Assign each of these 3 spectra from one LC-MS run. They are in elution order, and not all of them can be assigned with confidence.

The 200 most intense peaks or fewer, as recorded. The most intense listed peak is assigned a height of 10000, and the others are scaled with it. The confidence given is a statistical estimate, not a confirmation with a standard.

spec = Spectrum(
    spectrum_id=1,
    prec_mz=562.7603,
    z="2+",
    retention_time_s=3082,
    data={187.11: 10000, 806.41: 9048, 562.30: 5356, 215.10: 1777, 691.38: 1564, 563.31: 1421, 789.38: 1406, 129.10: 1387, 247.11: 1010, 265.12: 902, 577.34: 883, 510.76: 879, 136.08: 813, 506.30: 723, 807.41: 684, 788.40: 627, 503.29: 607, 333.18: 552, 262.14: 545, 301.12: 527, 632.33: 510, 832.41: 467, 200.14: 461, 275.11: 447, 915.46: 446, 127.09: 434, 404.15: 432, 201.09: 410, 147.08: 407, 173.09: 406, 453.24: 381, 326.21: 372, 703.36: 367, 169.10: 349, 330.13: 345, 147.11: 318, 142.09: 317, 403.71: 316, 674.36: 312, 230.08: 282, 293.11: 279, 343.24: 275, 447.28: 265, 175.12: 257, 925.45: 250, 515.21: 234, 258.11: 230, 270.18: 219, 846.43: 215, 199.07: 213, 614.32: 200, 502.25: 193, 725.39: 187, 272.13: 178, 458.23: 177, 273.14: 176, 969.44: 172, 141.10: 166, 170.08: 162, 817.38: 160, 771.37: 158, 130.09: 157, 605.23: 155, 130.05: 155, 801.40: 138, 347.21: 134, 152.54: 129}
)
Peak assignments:
Y immonium 136.08
y2+ 262.14
a2+ 265.12
b2-H2O+ 275.11
b2+ 293.11
y3+ 333.18
b3-H2O+ 404.15
y5+ 503.29
y6-H2O+ 614.32
y6+ 632.33
y7+ 703.36
y8+ 832.41
Call: EYEAEGIAKD
Estimated confidence: fairly confident, 90%
Other possibilities: -
Elemental formula: C48H73N11O20
Protein match: Methylcrotonoyl-CoA carboxylase beta chain, mitochondrial (MCCC2, Q9HCC0)
Measured neutral mass: 1123.506 Da
Peptide ends: one end was not made by the enzyme

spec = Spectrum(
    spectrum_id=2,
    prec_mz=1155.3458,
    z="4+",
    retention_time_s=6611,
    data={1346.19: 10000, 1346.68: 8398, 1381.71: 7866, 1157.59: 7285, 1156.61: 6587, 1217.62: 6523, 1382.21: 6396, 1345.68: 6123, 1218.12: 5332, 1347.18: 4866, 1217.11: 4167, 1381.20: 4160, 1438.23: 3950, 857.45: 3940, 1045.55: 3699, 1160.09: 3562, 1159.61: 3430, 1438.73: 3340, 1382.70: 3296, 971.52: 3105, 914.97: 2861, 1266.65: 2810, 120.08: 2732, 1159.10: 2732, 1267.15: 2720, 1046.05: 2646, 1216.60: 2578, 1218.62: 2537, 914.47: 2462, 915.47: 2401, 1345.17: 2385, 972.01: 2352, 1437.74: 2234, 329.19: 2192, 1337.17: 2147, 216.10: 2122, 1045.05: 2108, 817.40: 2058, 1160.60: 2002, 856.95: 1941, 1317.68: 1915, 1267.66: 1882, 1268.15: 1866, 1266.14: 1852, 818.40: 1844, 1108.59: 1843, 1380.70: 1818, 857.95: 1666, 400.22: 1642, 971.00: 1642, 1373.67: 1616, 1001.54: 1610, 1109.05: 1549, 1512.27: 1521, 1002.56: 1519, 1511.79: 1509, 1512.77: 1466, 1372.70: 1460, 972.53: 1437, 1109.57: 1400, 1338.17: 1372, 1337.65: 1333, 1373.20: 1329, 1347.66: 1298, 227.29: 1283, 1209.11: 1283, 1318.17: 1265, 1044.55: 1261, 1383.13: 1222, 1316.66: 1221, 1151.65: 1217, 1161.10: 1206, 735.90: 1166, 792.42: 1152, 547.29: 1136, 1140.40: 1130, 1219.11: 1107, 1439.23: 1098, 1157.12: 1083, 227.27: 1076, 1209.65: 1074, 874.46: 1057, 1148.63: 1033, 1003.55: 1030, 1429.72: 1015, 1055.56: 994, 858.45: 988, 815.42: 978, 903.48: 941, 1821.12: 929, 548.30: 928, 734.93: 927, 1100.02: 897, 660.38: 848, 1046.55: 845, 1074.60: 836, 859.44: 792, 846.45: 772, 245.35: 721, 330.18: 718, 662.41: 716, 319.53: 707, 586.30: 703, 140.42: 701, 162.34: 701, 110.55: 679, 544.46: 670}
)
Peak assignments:
F immonium 120.08
b2+ 216.10
b3+ 329.19
b4+ 400.22
b5+ 547.29
y5+ 586.30
b6+ 660.38
y13++ 792.42
y14++ 856.95
y14++ isotope 857.45
y14++ 2nd isotope 857.95
y15++ 914.47
y15++ isotope 914.97
y15++ 2nd isotope 915.47
y16++ 971.00
b9+ 1001.54
y17++ 1044.55
y17++ isotope 1045.05
y17++ 2nd isotope 1045.55
y17++ 3rd isotope 1046.05
y19++ 1159.10
y20++ 1216.60
y20++ isotope 1217.11
y20++ 2nd isotope 1217.62
y20++ 3rd isotope 1218.12
y21++ 1266.14
y21++ isotope 1266.65
y21++ 2nd isotope 1267.15
y21++ 3rd isotope 1267.66
y22++ 1316.66
y23++ 1345.17
y23++ isotope 1345.68
y23++ 2nd isotope 1346.19
y23++ 3rd isotope 1346.68
y24++ 1380.70
y24++ isotope 1381.20
y24++ 2nd isotope 1381.71
y24++ 3rd isotope 1382.21
Call: TNIAFLQNVLNNQQFLAGTVDTQFIDENPELFQLRPAQN[Deamidated]R
Estimated confidence: tentative, 45%
Other possibilities: TNIAFLQNVLNNQQFLAGTVDTQFIDENPELFQLRPAQ[Deamidated]NR (tentative, 40%)
Protein match: Pyruvate carboxylase, mitochondrial (PC, P11498)
Measured neutral mass: 4617.354 Da

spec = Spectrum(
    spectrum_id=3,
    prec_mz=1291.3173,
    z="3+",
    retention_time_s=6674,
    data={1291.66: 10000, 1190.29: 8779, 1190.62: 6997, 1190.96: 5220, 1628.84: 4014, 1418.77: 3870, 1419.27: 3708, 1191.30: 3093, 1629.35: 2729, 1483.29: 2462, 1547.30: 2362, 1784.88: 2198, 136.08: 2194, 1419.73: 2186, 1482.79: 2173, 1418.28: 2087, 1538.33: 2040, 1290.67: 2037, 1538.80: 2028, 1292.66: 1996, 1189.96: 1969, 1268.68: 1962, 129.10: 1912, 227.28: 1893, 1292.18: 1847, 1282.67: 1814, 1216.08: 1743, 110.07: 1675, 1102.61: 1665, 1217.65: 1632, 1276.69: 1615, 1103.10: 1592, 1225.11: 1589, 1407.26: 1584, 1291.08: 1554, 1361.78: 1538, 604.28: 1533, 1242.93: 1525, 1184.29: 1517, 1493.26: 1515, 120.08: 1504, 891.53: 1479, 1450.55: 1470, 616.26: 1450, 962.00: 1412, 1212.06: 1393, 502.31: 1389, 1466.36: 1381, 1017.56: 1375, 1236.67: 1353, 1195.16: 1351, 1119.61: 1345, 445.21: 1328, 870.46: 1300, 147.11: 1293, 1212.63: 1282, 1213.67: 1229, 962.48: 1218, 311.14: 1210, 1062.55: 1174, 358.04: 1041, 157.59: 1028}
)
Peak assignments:
H immonium 110.07
y1-H2O+ 129.10
Y immonium 136.08
y1+ 147.11
y4+ 502.31
b7+ 616.26
y7+ 891.53
y18++ 1017.56
y20++ 1102.61
y27++ 1418.28
y28++ 1482.79
y28++ isotope 1483.29
y29-H2O++ 1538.33
y29-NH3++ 1538.80
y29++ 1547.30
y30++ 1628.84
y30++ isotope 1629.35
y34++ 1784.88
Call: DTSPGSAYQ[Deamidated]EGGGLYALGLIHANHGGDIIDYLLNQLK
Estimated confidence: leaning, 70%
Other possibilities: DTSPGSAYQEGGGLYALGLIHANHGGDIIDYLLNQLK with an M+1 precursor (doubtful, 10%); DTSPGSAYQEGGGLYALGLIHAN[Deamidated]HGGDIIDYLLNQLK (doubtful, 5%)
Protein match: 26S proteasome non-ATPase regulatory subunit 1 (PSMD1, Q99460)
Measured neutral mass: 3870.930 Da

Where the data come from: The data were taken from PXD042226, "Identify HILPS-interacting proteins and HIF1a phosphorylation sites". Species of origin: Homo sapiens. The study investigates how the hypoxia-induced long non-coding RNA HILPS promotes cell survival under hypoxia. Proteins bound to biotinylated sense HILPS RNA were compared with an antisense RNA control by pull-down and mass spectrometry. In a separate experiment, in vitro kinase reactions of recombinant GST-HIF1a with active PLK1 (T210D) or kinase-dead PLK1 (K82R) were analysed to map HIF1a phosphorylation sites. Sample conditions: material: RNA pull-down eluate; treatment: bait: biotinylated antisense HILPS RNA (control). Enzyme used for proteolysis: trypsin. The peptide ions were fragmented by HCD; the mass spectrometer was Q Exactive.